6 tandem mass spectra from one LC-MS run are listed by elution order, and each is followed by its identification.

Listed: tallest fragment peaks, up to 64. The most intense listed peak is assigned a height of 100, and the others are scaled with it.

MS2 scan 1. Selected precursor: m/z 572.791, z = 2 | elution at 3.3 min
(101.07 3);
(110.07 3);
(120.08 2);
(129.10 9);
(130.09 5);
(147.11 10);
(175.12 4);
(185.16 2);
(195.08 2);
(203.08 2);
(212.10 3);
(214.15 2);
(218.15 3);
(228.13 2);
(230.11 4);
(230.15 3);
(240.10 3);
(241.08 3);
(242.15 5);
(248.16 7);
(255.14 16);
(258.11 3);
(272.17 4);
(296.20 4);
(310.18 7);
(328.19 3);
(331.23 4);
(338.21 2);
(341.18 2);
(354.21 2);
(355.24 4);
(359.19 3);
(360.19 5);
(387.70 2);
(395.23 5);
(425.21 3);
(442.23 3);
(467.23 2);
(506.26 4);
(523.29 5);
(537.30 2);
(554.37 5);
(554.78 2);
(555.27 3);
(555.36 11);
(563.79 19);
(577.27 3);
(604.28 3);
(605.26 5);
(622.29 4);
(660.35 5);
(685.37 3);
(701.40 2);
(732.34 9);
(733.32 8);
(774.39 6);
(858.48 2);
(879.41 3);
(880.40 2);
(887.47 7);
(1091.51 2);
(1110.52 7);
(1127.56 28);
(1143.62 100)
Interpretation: QELNHQFTK
Confidence: confident
Next best: none close
Mods: none
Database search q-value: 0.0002
Peak labels:
a1	101.07
immonium H	110.07
immonium F	120.08
y1-H2O	129.10
y1-NH3	130.09
y1	147.11
a2	230.11
y2-H2O	230.15
b2-H2O	240.10
b2-NH3	241.08
y2	248.16
b2	258.11
y6++	387.70
y3	395.23
b4-H2O	467.23
y4-NH3	506.26
y4	523.29
prec-H2O++	563.79
b5-H2O	604.28
b5-NH3	605.26
b5	622.29
y5	660.35
b6-H2O	732.34
b6-NH3	733.32
y6	774.39
b7-H2O	879.41
b7-NH3	880.40
y7	887.47

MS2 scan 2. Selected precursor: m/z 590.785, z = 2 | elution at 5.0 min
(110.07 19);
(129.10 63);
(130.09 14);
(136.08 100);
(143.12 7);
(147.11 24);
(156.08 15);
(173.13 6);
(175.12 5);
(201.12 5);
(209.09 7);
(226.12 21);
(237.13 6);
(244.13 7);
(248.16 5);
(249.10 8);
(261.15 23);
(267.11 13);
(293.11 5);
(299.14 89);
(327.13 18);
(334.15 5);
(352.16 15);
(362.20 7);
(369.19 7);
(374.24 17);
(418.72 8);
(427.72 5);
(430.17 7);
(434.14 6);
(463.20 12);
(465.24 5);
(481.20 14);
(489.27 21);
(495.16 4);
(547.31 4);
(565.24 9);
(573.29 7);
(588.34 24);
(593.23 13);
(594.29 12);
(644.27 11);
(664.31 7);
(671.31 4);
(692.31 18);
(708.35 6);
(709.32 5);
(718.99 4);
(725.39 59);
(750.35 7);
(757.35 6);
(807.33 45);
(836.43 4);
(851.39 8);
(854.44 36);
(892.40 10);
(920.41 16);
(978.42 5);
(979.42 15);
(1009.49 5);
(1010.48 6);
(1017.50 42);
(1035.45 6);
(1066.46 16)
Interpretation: YYEHVDINK
Confidence: confident
Next best: none close
Mods: none
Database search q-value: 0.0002
Peak labels:
immonium H	110.07
y1-H2O	129.10
y1-NH3	130.09
immonium Y	136.08
y1	147.11
int(HV)	237.13
y2-NH3	244.13
int(EH-H2O)	249.10
y2	261.15
int(EH)	267.11
int(YE)	293.11
a2	299.14
b2	327.13
int(HVD)	352.16
y3	374.24
y7-H2O++	418.72
y7++	427.72
int(YEH)	430.17
int(HVDI)	465.24
int(EHVD)	481.20
y4	489.27
a4	565.24
y5	588.34
b4	593.23
a5	664.31
b5	692.31
y6	725.39
b6	807.33
y7-H2O	836.43
y7	854.44
b7	920.41
y8	1017.50

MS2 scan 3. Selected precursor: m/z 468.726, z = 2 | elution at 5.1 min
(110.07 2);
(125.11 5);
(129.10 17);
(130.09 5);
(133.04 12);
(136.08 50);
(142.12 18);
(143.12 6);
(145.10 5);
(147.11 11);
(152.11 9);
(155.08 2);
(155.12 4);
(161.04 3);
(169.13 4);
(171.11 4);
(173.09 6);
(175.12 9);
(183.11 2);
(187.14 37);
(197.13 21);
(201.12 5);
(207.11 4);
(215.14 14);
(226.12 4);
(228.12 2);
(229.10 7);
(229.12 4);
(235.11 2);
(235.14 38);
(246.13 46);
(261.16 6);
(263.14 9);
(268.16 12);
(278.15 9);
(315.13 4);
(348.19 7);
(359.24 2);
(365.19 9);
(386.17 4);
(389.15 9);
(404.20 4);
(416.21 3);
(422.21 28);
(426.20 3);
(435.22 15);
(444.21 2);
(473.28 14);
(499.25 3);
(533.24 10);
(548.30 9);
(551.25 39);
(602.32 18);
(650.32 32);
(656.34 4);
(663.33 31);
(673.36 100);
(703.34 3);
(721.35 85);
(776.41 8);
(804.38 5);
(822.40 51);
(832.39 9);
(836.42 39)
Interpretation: C[Carbamidomethyl]LDLSSNK
Confidence: confident
Next best: none close
Mods: carbamidomethylation on C1
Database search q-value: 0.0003
Peak labels:
y1-H2O	129.10
y1-NH3	130.09
a1	133.04
y1	147.11
a2	246.13
y2	261.16
y3	348.19
b3	389.15
y4	435.22
y5	548.30
y6	663.33
y7	776.41

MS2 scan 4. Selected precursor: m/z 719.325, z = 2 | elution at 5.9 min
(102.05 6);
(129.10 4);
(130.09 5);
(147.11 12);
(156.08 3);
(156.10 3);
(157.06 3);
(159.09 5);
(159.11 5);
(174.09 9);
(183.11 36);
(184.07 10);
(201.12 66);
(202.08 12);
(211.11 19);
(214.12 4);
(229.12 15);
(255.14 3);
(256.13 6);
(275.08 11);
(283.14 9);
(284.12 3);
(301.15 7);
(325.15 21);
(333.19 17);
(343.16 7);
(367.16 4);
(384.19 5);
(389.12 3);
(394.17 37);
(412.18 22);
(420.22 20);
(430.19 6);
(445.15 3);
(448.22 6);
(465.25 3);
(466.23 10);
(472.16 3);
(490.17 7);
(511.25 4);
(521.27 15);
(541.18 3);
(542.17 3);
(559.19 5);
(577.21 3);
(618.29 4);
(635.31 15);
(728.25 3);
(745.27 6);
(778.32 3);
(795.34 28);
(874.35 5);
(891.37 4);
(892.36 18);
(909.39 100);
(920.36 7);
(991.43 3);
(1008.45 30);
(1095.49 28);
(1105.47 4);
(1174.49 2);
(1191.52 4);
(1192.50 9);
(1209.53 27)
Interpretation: EVNSVNC[Carbamidomethyl]NTSWK
Confidence: confident
Next best: none close
Mods: carbamidomethylation on C7
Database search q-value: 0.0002
Peak labels:
a1	102.05
y1-H2O	129.10
y1-NH3	130.09
y1	147.11
immonium W	159.09
int(NS-CO)	174.09
int(NS-H2O)	184.07
a2	201.12
int(NS)	202.08
b2-H2O	211.11
int(VN)	214.12
b2	229.12
int(NC[Carbamidomethyl])	275.08
int(VNS-H2O)	283.14
int(VNS)	301.15
b3-H2O	325.15
y2	333.19
b3	343.16
int(NC[Carbamidomethyl]N)	389.12
b4-H2O	412.18
y3	420.22
b4	430.19
int(NC[Carbamidomethyl]NT)	490.17
b5-H2O	511.25
y4	521.27
y5-NH3	618.29
y5	635.31
y6-NH3	778.32
y6	795.34
y7-H2O	891.37
y7-NH3	892.36
y7	909.39
y8-NH3	991.43
y8	1008.45
y9	1095.49
y10-H2O	1191.52
y10-NH3	1192.50
y10	1209.53

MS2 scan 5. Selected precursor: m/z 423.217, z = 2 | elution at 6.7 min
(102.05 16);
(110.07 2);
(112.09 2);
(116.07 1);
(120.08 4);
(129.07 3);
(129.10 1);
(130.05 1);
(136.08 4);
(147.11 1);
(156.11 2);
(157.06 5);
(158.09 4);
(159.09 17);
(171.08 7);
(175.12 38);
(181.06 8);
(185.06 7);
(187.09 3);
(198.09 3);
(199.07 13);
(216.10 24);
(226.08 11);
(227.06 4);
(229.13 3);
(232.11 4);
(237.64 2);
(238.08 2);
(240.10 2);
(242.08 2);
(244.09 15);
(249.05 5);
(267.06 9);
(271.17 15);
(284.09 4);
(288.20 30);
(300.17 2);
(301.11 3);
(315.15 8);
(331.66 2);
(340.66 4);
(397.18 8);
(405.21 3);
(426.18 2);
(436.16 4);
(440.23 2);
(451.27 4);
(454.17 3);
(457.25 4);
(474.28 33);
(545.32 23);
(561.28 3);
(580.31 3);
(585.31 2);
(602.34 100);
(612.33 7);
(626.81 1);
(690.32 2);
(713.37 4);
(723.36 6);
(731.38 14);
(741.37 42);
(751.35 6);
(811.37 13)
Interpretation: NEGAWLR
Confidence: confident
Next best: none close
Mods: none
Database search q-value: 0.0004
Peak labels:
immonium E	102.05
immonium R-NH3	112.09
int(GA)	129.07
y1-NH3	158.09
immonium W	159.09
y1	175.12
a2	216.10
b2-H2O	226.08
b2-NH3	227.06
b2	244.09
y2-NH3	271.17
b3-NH3	284.09
y2	288.20
int(WL)	300.17
b3	301.11
int(GAW)	315.15
y3-NH3	457.25
y3	474.28
y4	545.32
y5-NH3	585.31
y5	602.34
y6-H2O	713.37
y6	731.38

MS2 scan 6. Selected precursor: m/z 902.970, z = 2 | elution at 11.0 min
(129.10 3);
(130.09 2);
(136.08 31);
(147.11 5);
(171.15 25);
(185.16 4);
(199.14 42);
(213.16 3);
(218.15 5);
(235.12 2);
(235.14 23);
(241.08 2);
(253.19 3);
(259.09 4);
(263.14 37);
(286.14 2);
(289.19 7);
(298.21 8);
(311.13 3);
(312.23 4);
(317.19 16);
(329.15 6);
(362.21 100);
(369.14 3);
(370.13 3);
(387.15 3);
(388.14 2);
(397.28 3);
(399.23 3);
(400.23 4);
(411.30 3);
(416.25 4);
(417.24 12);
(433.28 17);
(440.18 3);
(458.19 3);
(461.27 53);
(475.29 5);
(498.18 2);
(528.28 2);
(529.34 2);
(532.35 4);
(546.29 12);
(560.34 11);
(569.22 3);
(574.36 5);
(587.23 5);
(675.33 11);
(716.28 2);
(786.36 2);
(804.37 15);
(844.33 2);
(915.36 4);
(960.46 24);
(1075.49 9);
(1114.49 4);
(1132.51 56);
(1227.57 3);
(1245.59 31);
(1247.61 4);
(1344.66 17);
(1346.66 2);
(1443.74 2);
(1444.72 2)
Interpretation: VVYVVIGDGVEEEQAAK
Confidence: confident
Next best: none close
Mods: none
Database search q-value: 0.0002
Peak labels:
y1-H2O	129.10
y1-NH3	130.09
immonium Y	136.08
y1	147.11
a2	171.15
int(VI-CO)	185.16
b2	199.14
int(VI)	213.16
y2	218.15
int(VY-CO)	235.14
int(EE-H2O)	241.08
int(EE)	259.09
int(VY)	263.14
int(IGD)	286.14
y3	289.19
int(EQA-H2O)	311.13
int(VVI)	312.23
int(EQA)	329.15
b3	362.21
int(EEQ-H2O)	369.14
int(EEE-H2O)	370.13
int(EEQ)	387.15
int(EEE)	388.14
y4-H2O	399.23
y4	417.24
a4	433.28
int(EEQA)	458.19
b4	461.27
int(YVVI)	475.29
y5-H2O	528.28
a5	532.35
y5	546.29
b5	560.34
y6	675.33
y7-H2O	786.36
y7	804.37
y9	960.46
y10	1075.49
y11-H2O	1114.49
y11	1132.51
y12-H2O	1227.57
y12	1245.59
y13	1344.66

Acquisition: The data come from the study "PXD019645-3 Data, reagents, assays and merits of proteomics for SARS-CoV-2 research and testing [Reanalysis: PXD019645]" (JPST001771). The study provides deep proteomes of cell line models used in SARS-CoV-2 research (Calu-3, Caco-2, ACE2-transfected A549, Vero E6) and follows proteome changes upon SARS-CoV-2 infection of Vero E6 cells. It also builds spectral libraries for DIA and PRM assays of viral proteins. Experimental condition: material: cells. Proteins were subjected to digestion with trypsin. Acquired on Orbitrap Fusion Lumos.